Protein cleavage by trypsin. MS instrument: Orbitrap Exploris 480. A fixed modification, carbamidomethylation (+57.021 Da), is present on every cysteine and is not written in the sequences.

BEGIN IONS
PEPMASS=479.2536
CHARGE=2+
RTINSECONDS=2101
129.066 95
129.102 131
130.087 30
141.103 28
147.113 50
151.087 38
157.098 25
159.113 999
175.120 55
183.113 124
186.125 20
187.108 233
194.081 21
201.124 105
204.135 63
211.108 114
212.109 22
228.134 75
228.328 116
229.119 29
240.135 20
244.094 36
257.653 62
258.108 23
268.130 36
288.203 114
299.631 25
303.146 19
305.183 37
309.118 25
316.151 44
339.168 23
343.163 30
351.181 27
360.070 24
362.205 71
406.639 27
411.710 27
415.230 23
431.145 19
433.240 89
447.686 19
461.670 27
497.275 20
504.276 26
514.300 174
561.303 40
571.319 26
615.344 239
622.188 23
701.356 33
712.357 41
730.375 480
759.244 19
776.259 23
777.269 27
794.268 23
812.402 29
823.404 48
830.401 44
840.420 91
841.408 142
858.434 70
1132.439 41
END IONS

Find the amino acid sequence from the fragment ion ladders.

The 2+ precursor ion, m/z 479.2536, has neutral mass 956.493 Da.

We read the y series from the C-terminus, starting from water plus a proton (19.018):
y1 175.120: +156.102 = R
y2 288.203: +113.083 = L/I
y4 514.300: +226.097 = a gap consistent with E + P
y5 615.344: +101.044 = T
y6 730.375: +115.031 = D
y7 858.434: +128.059 = Q
Last y ion to MH+: 99.07 = V

b ladder from the N-terminus, baseline proton = 1.007:
b2 228.134: +227.127 = a gap consistent with A + R, or L/I + N, or Q + V
b3 343.163: +115.029 = D

Result: VQDT[226.097 Da]LR, incomplete where a mass is shown. L stands for leucine or isoleucine, which have the same mass.

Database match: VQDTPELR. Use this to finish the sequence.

Gap 226.097 -> PE (226.095)
Calculated mass 956.493 Da; observed 956.493 Da.

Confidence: very strong, 99%
Peak annotations: 175.120: y1 | 211.108: b2-NH3 | 228.134: b2 | 257.653: y4++ | 288.203: y2 | 343.163: b3 | 497.275: y4-NH3 | 514.300: y4 | 615.344: y5 | 712.357: y6-H2O | 730.375: y6 | 840.420: y7-H2O | 841.408: y7-NH3 | 858.434: y7